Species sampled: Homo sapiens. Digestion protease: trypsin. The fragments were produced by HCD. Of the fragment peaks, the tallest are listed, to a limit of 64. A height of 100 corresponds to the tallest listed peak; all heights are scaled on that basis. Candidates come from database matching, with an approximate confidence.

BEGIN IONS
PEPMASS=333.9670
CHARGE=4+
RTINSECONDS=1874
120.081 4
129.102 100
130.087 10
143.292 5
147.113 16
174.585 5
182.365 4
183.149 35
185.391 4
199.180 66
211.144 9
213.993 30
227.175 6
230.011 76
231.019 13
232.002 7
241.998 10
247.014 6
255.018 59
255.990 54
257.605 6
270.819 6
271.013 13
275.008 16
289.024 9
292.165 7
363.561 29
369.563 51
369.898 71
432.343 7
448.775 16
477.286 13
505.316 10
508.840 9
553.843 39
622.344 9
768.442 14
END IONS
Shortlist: {"LIPIKYKAMKK": 0.99}
Modified residues: none
Error: +1.9 ppm
Precursor neutral mass: 1331.839 Da
Residues whose order the peaks leave open: Y6-K7, A8-K10
Ion assignments:
129.102: y1-H2O
130.087: y1-NH3
147.113: y1
199.180: a2
227.175: b2
369.563: y9 3+
448.775: y7 2+
477.286: y4
505.316: y8 2+
553.843: y9 2+
768.442: y6